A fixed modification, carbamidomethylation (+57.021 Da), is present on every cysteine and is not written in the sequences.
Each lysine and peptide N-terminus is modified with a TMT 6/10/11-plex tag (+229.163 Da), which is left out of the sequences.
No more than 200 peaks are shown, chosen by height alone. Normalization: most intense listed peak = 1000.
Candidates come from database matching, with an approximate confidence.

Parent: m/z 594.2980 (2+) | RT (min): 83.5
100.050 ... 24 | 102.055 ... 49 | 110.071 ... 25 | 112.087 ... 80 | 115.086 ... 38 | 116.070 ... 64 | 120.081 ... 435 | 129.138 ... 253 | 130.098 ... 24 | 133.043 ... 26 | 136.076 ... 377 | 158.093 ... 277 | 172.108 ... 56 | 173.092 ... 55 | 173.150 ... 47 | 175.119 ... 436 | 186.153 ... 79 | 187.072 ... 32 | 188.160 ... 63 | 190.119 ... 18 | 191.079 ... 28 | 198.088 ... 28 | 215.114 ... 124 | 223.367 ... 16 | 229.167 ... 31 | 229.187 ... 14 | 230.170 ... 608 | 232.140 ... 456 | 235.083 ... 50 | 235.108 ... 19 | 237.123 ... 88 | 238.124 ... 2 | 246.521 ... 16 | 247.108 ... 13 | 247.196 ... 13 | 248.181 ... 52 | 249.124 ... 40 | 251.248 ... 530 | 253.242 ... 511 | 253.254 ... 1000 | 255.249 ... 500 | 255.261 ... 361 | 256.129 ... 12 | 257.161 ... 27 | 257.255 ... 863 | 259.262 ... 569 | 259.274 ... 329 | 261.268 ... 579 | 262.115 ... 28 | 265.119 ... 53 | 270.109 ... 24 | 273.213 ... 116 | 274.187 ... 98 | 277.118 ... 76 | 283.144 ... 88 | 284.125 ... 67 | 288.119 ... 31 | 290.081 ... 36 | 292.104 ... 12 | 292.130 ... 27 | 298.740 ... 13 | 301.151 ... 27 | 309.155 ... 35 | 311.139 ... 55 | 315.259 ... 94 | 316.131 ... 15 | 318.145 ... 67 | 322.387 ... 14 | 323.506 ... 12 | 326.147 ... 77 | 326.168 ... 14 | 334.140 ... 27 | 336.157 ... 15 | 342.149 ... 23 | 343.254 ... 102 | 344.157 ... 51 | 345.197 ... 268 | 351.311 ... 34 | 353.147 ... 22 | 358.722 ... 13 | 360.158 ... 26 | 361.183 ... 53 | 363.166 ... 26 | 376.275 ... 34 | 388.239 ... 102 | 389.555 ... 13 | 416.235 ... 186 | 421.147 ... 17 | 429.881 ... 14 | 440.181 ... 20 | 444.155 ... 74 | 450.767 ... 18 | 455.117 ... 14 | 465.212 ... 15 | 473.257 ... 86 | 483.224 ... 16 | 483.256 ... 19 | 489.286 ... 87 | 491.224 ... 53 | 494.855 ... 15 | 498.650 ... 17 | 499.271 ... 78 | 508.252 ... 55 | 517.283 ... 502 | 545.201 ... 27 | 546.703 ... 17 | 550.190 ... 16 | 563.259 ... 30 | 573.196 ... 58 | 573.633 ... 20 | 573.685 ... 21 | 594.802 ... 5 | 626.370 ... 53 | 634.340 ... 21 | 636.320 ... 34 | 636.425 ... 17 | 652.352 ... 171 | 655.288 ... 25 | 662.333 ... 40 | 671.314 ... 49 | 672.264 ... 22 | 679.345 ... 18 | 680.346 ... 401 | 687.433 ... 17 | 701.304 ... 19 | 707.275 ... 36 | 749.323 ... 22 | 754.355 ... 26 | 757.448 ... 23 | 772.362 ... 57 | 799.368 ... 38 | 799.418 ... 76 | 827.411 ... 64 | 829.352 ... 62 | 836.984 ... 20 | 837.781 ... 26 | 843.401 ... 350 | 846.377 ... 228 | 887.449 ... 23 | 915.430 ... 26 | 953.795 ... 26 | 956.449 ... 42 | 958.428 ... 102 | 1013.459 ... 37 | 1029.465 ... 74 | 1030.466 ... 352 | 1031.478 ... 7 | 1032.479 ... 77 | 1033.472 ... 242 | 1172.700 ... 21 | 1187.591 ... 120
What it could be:
- DATYFEGR (99%)
Molecular formula: C50[13C]4H79N12[15N]O17
Monoisotopic mass: 1186.5821 Da
Precursor error: -0.6 ppm
Intensity explained: 39%
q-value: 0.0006
Organism: Mytilus galloprovincialis
Measured neutral mass: 1186.581 Da
Order not shown by the fragments: none
Marked peaks: 175.119: y1 +R, 232.140: y2 +G, 361.183: y3 +E, 508.252: y4 +F, 671.314: y5 +Y, 772.362: y6 +T, 843.401: y7 +A, 345.197: b1 +D, 416.235: b2 +A, 517.283: b3 +T, 680.346: b4 +Y, 827.411: b5 +F, 956.449: b6 +E, 158.093: y1-17, 215.114: y2-17, 344.157: y3-17, 491.224: y4-17, 754.355: y6-18, 499.271: b3-18, 662.333: b4-18, 388.239: a2, 489.286: a3, 652.352: a4, 799.418: a5, 1187.591: prec, 316.131: internal-FEG-18, 318.145: internal-ATY-18, 334.140: internal-FEG, 336.157: internal-ATY, 440.181: internal-YFE, 483.224: internal-ATYF, 102.055: immonium E, 112.087: immonium R-17, 120.081: immonium F, 136.076: immonium Y, 230.170: whole tag, 129.138: tag reporter
Another precursor seems to contribute: LPGECEVR (2+, m/z 594.82): 274.187: y2, 563.259: y4, 626.370: b4, 749.323: y6, 846.377: y7

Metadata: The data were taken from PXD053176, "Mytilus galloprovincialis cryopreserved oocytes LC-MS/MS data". The analysed material came from Mytilus galloprovincialis. Sample details: material: oocytes; multiplexed conditions: seawater control, DMSO 1.5 M, ethylene glycol 1.5 M, each cryoprotectant with flash freezing or monitored slow freezing; fraction: 2. The digesting enzyme was trypsin. Mass spectrometer used: LTQ Orbitrap Elite.